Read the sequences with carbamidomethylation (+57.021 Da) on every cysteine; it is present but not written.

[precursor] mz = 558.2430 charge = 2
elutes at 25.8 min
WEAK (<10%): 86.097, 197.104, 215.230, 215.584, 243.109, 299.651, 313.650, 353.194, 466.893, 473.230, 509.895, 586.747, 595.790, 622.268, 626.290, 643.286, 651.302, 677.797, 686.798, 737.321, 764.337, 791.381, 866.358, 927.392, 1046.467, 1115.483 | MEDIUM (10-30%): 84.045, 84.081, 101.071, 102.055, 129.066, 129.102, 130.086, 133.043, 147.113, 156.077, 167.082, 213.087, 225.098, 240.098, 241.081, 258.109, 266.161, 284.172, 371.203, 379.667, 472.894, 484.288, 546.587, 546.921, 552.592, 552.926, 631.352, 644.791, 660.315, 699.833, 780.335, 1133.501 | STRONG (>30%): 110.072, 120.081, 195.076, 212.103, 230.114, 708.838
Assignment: TSFGTEGCTR, 90%
Modifications: only the fixed ones
Monoisotopic mass: 1114.4713 Da
Intensity explained: 11%
Cleavages seen: 3 of 9
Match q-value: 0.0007
Precursor neutral mass: 1114.471 Da
Residues the ladder does not order: T1-S2, G4-T5, E6-R10
Ions assigned:
Imm-E-H2O: 84.045
Imm-E: 102.055
Imm-F: 120.081
Imm-C(cam): 133.043
y(5): 622.268
y(7): 780.335
y(8): 927.392
precursor: 1115.483

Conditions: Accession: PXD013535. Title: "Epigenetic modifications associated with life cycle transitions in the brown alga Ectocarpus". The origin of the sample is Ectocarpus siliculosus. Conditions of this sample: strain: Ec32; material: histones from isolated nuclei; extract: acid-extracted histones, SDS-PAGE gel band, protease digest. Peptides were generated by digestion with trypsin. Instrument: Q Exactive HF-X; fragmentation: HCD.